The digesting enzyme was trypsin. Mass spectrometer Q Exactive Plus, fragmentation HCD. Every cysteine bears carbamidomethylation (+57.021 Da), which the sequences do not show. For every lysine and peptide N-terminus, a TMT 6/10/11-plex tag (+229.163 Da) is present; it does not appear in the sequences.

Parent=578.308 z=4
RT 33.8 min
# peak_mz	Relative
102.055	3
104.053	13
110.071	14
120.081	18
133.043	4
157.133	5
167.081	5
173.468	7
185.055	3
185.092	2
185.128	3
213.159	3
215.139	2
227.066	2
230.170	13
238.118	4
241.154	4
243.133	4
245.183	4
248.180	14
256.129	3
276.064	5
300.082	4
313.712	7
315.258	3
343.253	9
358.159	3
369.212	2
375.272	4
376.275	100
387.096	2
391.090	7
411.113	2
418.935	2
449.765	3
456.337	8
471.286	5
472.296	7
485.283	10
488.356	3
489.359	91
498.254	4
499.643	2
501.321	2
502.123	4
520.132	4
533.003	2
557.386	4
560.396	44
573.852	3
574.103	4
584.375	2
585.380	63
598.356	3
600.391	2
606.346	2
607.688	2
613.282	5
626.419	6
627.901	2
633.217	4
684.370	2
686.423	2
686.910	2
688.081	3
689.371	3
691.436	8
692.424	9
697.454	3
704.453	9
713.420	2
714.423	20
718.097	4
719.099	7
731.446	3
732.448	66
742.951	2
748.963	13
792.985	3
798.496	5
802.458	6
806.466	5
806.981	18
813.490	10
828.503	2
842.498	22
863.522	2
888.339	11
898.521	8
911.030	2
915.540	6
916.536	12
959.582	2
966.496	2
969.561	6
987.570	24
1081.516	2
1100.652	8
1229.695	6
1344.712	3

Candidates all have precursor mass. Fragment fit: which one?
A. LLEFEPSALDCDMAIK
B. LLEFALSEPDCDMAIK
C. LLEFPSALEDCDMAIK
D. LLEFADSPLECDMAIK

LLEFPSALEDCDMAIK, labeled C. Totals of matched b and y ions: 14 for A, 14 for B, 17 for C and 12 for D.

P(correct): 99%
Assigned peaks:
102.055 immonium E
104.053 immonium M
120.081 immonium F
133.043 immonium C(cam)
157.133 int AL-CO
167.081 int PS-H2O
185.092 int PS
185.128 int AL
215.139 int LE-CO
230.170 tag ion
238.118 int PSA-H2O
243.133 int LE
245.183 y2++
256.129 int PSA
276.064 int DC
315.258 a1
343.253 b1
358.159 int LED
369.212 int PSAL
376.275 y1
391.090 int DCD
456.337 b2
489.359 y2
498.254 int PSALE
520.132 int EDCD
557.386 a3
560.396 y3
585.380 b3
613.282 int PSALED
691.436 y4
704.453 a4
732.448 b4
806.466 y5
898.521 b6-H2O
916.536 b6
966.496 y6
969.561 b7-H2O
987.570 b7
1081.516 y7
1100.652 b8
1229.695 b9
1344.712 b10